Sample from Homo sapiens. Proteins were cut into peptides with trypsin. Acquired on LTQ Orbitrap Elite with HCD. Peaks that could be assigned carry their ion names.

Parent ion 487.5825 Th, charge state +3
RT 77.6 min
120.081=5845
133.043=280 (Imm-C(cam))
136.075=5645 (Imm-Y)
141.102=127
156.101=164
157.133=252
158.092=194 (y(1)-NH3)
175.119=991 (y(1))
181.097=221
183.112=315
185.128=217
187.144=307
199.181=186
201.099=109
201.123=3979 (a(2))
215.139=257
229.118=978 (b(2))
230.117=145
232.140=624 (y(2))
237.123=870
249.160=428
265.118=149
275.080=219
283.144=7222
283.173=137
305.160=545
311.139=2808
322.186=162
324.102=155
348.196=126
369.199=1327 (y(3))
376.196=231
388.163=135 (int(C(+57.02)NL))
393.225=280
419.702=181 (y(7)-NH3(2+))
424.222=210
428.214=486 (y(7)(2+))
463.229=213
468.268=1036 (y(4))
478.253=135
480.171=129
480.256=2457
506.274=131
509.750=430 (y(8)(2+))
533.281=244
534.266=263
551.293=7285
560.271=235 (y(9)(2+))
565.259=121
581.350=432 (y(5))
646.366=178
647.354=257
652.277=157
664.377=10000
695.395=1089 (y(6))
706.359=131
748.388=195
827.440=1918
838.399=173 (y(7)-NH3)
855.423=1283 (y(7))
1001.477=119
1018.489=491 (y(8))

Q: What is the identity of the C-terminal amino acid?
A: The residue is arginine (R).

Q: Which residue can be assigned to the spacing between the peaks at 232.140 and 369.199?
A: Spacing 137.059 -> histidine (H), residue mass 137.059.

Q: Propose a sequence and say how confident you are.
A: DLLTYC(+57.02)NLVHGR (confidence 0.99)

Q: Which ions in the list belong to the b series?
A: b2.